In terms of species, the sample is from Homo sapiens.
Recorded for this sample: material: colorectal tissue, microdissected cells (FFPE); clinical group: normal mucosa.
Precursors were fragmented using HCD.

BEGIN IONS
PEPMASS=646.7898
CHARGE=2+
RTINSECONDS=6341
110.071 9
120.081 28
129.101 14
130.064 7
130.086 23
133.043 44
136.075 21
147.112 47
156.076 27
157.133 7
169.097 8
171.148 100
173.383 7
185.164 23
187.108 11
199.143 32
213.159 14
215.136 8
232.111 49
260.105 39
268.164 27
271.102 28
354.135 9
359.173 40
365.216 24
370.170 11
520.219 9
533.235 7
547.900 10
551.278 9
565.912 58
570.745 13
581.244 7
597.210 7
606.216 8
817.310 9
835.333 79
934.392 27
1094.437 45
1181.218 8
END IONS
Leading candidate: VVC[+57.0215]VGMNYVDH
Reliability: 99%
Elemental formula: C55H85N15O17S2
Theoretical neutral mass: 1291.5689 Da
Precursor error: -3.0 ppm
Matched intensity: 59%
Neutral mass: 1291.565 Da
Peaks accounted for:
imm H: 110.071
imm C(cam): 133.043
imm Y: 136.075
y1: 156.076
a2: 171.148
b2: 199.143
internal-VC[+57.0215]-28: 232.111
internal-VC[+57.0215]: 260.105
y2: 271.102
b3: 359.173
y3: 370.170
y4: 533.235
y7: 835.333
y8: 934.392
y9: 1094.437